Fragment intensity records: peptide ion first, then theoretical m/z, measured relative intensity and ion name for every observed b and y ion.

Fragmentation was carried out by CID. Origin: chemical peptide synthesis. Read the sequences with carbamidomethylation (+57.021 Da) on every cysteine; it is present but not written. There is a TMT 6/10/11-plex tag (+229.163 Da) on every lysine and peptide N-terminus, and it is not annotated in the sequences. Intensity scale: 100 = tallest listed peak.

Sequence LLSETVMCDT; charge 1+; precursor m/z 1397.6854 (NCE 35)
456.338|8 b2+,
543.370|8 b3+,
672.413|22 b4+,
773.461|37 b5+,
855.322|1 y7+,
872.529|51 b6+,
1003.570|47 b7+,
1055.438|1 y9+,
1163.600|22 b8+,
1278.627|100 b9+

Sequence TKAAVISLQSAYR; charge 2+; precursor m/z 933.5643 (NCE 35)
331.218|5 b1+,
409.219|5 y3+,
496.251|6 y4+,
518.793|2 y9++,
521.855|24 b6++,
565.371|29 b7++,
589.830|5 y11++,
621.913|21 b8++,
624.310|6 y5+,
685.942|83 b9++,
688.476|48 b2+,
729.458|33 b10++,
737.394|27 y6+,
759.513|57 b3+,
764.977|33 b11++,
768.459|59 y12++,
824.426|70 y7+,
830.550|100 b4+,
846.508|49 b12++,
937.510|13 y8+,
1036.579|40 y9+,
1042.703|76 b6+,
1107.616|46 y10+,
1129.734|24 b7+,
1178.653|84 y11+,
1242.819|17 b8+,
1370.877|32 b9+,
1457.909|10 b10+,
1528.946|11 b11+,
1535.911|25 y12+,
1692.010|48 b12+

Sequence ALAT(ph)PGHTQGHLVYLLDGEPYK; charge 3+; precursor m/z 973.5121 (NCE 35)
301.207|9 b1+,
376.276|29 y1+,
411.732|2 y5++,
414.291|8 b2+,
469.245|1 y6++,
479.241|1 b7++,
485.328|8 b3+,
525.787|2 y7++,
529.765|4 b8++,
539.339|11 y2+,
582.329|1 y8++,
593.795|4 b9++,
622.305|2 b10++,
636.392|90 y3+,
663.861|1 y9++,
666.343|6 b4+,
690.835|20 b11++,
713.395|7 y10++,
747.377|45 b12++,
763.395|2 b5+,
765.434|10 y4+,
769.937|4 y11++,
796.911|21 b13++,
820.417|6 b6+,
822.456|78 y5+,
838.466|11 y12++,
866.977|8 y13++,
878.443|44 b14++,
931.006|19 y14++,
934.985|93 b15++,
937.483|53 y6+,
957.476|16 b7+,
981.530|3 y15++,
991.527|19 b16++,
1049.040|57 b17++,
1050.567|68 y7+,
1058.523|5 b8+,
1077.551|12 b18++,
1078.571|8 y17++,
1127.097|100 y18++,
1142.072|61 b19++,
1163.651|18 y8+,
1186.582|7 b9+,
1190.599|6 b20++,
1217.604|8 y19++,
1243.603|4 b10+,
1253.122|3 y20++,
1272.130|4 b21++,
1309.665|5 y21++,
1326.714|26 y9+,
1380.662|4 b11+,
1425.783|15 y10+,
1493.746|2 b12+,
1538.867|6 y11+,
1592.815|1 b13+,
1675.926|3 y12+,
1732.947|3 y13+

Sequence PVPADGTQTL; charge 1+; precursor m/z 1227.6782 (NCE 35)
426.291|21 b2+,
594.381|6 b4+,
709.408|100 b5+,
766.430|5 b6+,
802.394|27 y8+,
867.477|9 b7+,
995.536|17 b8+,
1096.584|16 b9+

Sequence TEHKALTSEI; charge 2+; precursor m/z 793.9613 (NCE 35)
331.218|4 b1+,
460.260|16 b2+,
513.311|22 b5++,
569.853|36 b6++,
597.319|10 b3+,
620.377|22 b7++,
628.856|2 y9++,
633.345|1 y6+,
663.893|19 b8++,
728.414|100 b9++,
954.577|3 b4+,
990.603|9 y7+,
1025.614|2 b5+,
1127.662|16 y8+,
1138.698|1 b6+,
1256.705|3 y9+

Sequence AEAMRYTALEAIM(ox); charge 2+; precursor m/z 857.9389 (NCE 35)
279.137|2 y2+,
301.207|1 b1+,
350.174|1 y3+,
430.250|5 b2+,
501.287|2 b3+,
526.773|2 b7++,
562.292|3 b8++,
618.834|3 b9++,
632.328|2 b4+,
683.355|48 b10++,
718.874|100 b11++,
764.386|1 y7+,
788.429|2 b5+,
951.492|1 b6+,
1052.540|2 b7+,
1123.577|2 b8+,
1236.661|3 b9+,
1285.628|1 y11+,
1365.703|3 b10+,
1436.740|3 b11+

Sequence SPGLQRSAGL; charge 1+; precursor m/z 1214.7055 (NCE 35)
471.276|9 b3+,
503.294|9 y5+,
584.361|23 b4+,
631.352|2 y6+,
712.419|36 b5+,
744.436|7 y7+,
801.458|7 y8+,
868.520|91 b6+,
898.510|100 y9+,
955.552|27 b7+,
1026.589|23 b8+,
1083.611|59 b9+

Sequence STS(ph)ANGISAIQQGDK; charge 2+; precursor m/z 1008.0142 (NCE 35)
317.202|4 b1+,
376.276|100 y1+,
418.250|6 b2+,
491.303|8 y2+,
538.301|3 y8++,
548.324|23 y3+,
623.354|3 y10++,
656.285|6 b4+,
676.383|19 y4+,
680.375|3 y11++,
715.894|8 y12++,
770.328|22 b5+,
799.393|8 y13++,
804.441|43 y5+,
827.350|19 b6+,
849.917|13 y14++,
917.525|41 y6+,
940.434|47 b7+,
988.562|32 y7+,
1027.466|7 b8+,
1075.594|63 y8+,
1098.503|6 b9+,
1188.679|14 y9+,
1211.587|27 b10+,
1245.700|26 y10+,
1339.646|11 b11+,
1359.743|17 y11+,
1430.780|29 y12+,
1467.704|10 b12+,
1524.726|9 b13+,
1597.778|2 y13+,
1639.753|34 b14+,
1698.826|2 y14+

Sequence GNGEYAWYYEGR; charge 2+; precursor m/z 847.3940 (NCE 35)
287.192|7 b1+,
361.183|3 y3+,
401.235|9 b2+,
458.256|8 b3+,
472.717|1 y7++,
524.246|16 y4+,
587.299|64 b4+,
618.770|1 y9++,
647.280|6 y10++,
687.310|34 y5+,
704.302|2 y11++,
750.362|40 b5+,
821.399|100 b6+,
873.389|34 y6+,
944.426|25 y7+,
1007.478|76 b7+,
1107.489|51 y8+,
1170.542|49 b8+,
1236.532|5 y9+,
1293.553|18 y10+,
1333.605|21 b9+,
1407.596|6 y11+,
1462.648|36 b10+,
1519.669|14 b11+

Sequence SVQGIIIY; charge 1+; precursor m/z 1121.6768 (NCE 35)
317.202|3 b1+,
416.271|13 b2+,
544.329|25 b3+,
601.351|47 b4+,
714.435|89 b5+,
827.519|100 b6+,
940.603|60 b7+

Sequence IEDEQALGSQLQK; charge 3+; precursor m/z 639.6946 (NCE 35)
309.213|2 y3++,
373.242|4 y4++,
376.276|54 y1+,
416.758|4 y5++,
445.269|6 y6++,
472.297|2 b2+,
501.811|6 y7++,
504.334|100 y2+,
537.329|2 y8++,
587.324|13 b3+,
601.359|6 y9++,
617.418|52 y3+,
665.880|6 y10++,
716.366|4 b4+,
723.393|6 y11++,
745.477|7 y4+,
832.509|6 y5+,
844.425|11 b5+,
889.530|9 y6+,
915.462|28 b6+,
1028.546|24 b7+,
1085.568|6 b8+,
1172.600|4 b9+

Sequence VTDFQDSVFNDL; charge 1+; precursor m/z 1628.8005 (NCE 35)
545.313|25 b3+,
692.382|9 b4+,
820.440|16 b5+,
935.467|90 b6+,
937.426|1 y8+,
1022.499|28 b7+,
1084.495|1 y9+,
1121.568|40 b8+,
1268.636|36 b9+,
1300.569|1 y11+,
1382.679|26 b10+,
1497.706|100 b11+

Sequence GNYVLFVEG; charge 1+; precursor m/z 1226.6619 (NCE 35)
401.235|4 b2+,
564.298|18 b3+,
663.366|44 b4+,
776.450|57 b5+,
923.519|92 b6+,
1022.587|100 b7+,
1151.630|73 b8+

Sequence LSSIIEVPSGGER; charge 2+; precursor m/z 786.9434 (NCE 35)
343.254|18 b1+,
361.183|1 y3+,
418.204|2 y4+,
430.286|13 b2+,
505.237|2 y5+,
517.318|27 b3+,
602.289|59 y6+,
630.402|37 b4+,
701.358|76 y7+,
743.486|35 b5+,
830.400|27 y8+,
872.529|100 b6+,
943.484|51 y9+,
971.597|56 b7+,
1056.568|16 y10+,
1143.600|18 y11+,
1155.682|1 b9+,
1212.704|4 b10+,
1230.632|50 y12+,
1398.768|8 b12+